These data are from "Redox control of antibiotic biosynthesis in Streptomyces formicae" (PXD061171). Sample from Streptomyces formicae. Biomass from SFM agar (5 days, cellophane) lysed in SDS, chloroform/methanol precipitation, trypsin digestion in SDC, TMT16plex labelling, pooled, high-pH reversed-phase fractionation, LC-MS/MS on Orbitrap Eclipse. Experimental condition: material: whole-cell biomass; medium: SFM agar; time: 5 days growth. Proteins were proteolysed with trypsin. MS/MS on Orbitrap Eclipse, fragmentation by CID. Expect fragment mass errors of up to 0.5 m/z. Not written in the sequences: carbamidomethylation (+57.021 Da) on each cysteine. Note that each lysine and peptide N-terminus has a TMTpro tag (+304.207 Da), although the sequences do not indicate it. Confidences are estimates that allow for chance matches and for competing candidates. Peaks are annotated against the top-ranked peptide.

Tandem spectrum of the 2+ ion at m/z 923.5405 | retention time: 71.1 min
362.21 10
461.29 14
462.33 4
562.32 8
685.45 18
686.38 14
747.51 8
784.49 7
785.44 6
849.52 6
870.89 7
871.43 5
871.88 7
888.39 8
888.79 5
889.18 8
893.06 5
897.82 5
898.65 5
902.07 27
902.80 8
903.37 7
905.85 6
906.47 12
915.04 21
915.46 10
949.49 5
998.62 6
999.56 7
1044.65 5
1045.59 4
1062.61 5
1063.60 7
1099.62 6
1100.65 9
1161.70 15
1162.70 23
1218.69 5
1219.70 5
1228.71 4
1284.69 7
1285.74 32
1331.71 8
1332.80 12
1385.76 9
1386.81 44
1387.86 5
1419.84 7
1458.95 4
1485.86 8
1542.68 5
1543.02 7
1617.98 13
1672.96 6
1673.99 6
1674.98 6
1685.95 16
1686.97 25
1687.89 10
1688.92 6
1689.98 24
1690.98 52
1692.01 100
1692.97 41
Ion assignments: y7+ 685.45; y8+ 784.49; y10+ 998.62; y11+ 1099.62; y13+ 1284.69; y14+ 1385.76; b1+ 362.21; b2+ 461.29; b3+ 562.32; b5+ 747.51; b7+ 949.49; b8+ 1062.61; b9+ 1161.70; b10+ 1218.69; b11+ 1331.71; b8-H2O+ 1044.65; b13-NH3+ 1458.95; prec-NH3++ 915.46; b2+ M+1 462.33; b10+ M+1 1219.70
Candidates, best first:
#1 GVTGQTTLVGLSGPVR - secure, 99%
Source protein: DUF4097 domain-containing protein (KY5_5408c, A0A291QFY3); Location: 120-135; Taxon: Streptomyces formicae; Neutral mass: 1845.066 Da; Order not shown by the fragments: G4-Q5, S12-R16